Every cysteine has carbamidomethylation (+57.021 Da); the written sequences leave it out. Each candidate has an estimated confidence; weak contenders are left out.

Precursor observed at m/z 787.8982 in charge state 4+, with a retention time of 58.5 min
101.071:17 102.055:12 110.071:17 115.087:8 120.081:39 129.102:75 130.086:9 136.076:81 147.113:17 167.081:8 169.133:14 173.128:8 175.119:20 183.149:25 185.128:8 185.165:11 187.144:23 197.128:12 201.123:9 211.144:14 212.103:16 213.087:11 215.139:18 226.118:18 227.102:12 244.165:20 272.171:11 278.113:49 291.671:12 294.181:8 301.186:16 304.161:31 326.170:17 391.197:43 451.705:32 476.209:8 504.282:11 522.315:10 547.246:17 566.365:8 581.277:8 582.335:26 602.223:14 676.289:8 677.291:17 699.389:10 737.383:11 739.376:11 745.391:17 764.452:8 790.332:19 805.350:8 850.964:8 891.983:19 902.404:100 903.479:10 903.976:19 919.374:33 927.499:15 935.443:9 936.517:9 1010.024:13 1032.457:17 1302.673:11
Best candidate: YNILPKKDEFPFALEVQTLPQTCDGPK [0.90]
Modified residues: only the fixed ones; Intensity explained: 50%; Cleavages seen: 10 of 26; Protein match: Alpha-2-macroglobulin (A2M, Q7SIH1); Residues: 1367-1393; Protein's organism: Bos taurus; Order not shown by the fragments: Y1-N2, P5-E15, V16-L19, T22-D24
Ions assigned:
101.071 immonium Q
102.055 immonium E
120.081 immonium F
129.102 y1-H2O
130.086 y1-NH3
136.076 immonium Y
147.113 y1
244.165 y2
278.113 b2
301.186 y3
391.197 b3
451.705 y8++
504.282 b4
602.223 int PQTCD
677.291 y6
745.391 int PKKDEF
805.350 y7
902.404 y8
903.479 b15++
903.976 b15++ iso1
Probably co-isolated: TILQM(+15.99)SLDHHIVTPLTAMVIENEAGDER (4+), giving y1 175.119, b2 215.139, y2 304.161, y4 476.209, y5 547.246, y6 676.289, y7 790.332, y8 919.374, y9 1032.457

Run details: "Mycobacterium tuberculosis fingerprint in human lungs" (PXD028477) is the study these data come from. Species listed for the study: Homo sapiens and Mycobacterium tuberculosis H37Rv. Digestion enzyme: trypsin. MS instrument: Q Exactive HF-X.